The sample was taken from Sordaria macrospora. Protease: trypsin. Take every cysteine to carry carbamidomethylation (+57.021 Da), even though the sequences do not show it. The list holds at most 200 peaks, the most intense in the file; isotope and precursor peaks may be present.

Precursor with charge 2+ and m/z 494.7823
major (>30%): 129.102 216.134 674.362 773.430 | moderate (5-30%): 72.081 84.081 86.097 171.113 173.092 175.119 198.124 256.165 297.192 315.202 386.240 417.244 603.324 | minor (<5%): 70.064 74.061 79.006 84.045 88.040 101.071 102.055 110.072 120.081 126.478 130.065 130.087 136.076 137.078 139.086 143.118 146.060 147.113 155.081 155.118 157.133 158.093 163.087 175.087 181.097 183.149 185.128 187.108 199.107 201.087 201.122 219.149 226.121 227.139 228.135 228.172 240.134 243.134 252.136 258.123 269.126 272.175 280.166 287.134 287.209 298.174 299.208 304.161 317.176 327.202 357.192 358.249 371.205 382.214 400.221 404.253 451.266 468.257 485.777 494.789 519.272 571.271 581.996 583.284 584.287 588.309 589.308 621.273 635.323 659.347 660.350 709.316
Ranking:
  SKVAWIER (high, 99%)
Mods: none
Bonds covered: 7 of 7
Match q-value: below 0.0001
Taxon: Sordaria macrospora
Precursor neutral mass: 987.550 Da
Residues the ladder does not order: none
Peaks accounted for: imm. V = 72.081 | imm. E-H2O = 84.045 | imm. K-NH3 = 84.081 | imm. L/I = 86.097 | imm. E = 102.055 | internal VA-CO = 143.118 | y1-NH3 = 158.093 | internal VA = 171.113 | y1 = 175.119 | b2-H2O = 198.124 | b2-NH3 = 199.107 | b2 = 216.134 | internal KV = 228.172 | internal IE = 243.134 | internal AW = 258.123 | y2-NH3 = 287.134 | a3 = 287.209 | b3-H2O = 297.192 | b3-NH3 = 298.174 | internal KVA = 299.208 | y2 = 304.161 | b3 = 315.202 | internal VAW = 357.192 | internal AWI = 371.205 | b4 = 386.240 | y3-NH3 = 400.221 | y3 = 417.244 | y7++ = 451.266 | p-H2O++ = 485.777 | y4 = 603.324 | y5 = 674.362 | y6 = 773.430